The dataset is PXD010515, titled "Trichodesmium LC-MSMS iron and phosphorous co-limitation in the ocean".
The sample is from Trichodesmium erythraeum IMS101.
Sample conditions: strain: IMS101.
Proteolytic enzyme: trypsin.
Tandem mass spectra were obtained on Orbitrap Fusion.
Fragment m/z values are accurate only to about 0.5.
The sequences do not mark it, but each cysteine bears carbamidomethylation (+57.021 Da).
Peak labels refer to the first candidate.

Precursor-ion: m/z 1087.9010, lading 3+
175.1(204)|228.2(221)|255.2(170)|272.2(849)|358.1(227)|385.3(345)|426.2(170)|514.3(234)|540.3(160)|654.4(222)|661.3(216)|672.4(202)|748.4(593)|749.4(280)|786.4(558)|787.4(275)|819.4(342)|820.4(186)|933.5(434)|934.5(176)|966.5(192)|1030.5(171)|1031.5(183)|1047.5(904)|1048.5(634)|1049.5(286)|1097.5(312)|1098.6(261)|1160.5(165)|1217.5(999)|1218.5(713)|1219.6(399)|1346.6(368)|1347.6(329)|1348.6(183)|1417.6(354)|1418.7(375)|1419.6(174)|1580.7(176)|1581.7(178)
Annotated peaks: 1217.5 y11, 1047.5 y9, 272.2 y2, 1218.5 y11+i, 1048.5 y9+i, 748.4 y6, 786.4 b7, 933.5 y8, 1418.7 y13+i, 1346.6 y12, 1417.6 y13, 385.3 y3, 819.4 y7, 1347.6 y12+i, 1097.5 b10, 749.4 y6+i, 787.4 b7+i, 1098.6 b10+i, 514.3 y4, 654.4 b6-H2O, 661.3 y5, 175.1 y1, 672.4 b6, 966.5 b9-H2O, 820.4 y7+i, 1581.7 y14+i, 934.5 y8+i, 1580.7 y14, 1030.5 y9-NH3, 255.2 y2-NH3, 1160.5 y10, 540.3 b10-H2O^2
Best hit: KPIFSVNPTINLDELYAEGINNASFELPR
Probability: 0.99
Modified residues: none
Precursor error: +2.9 ppm
Explained intensity: 86%
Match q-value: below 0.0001
Organism: Trichodesmium erythraeum
Observed mass: 3260.681 Da
Order taken from the database: K1-V6, P8-I10, N11-L15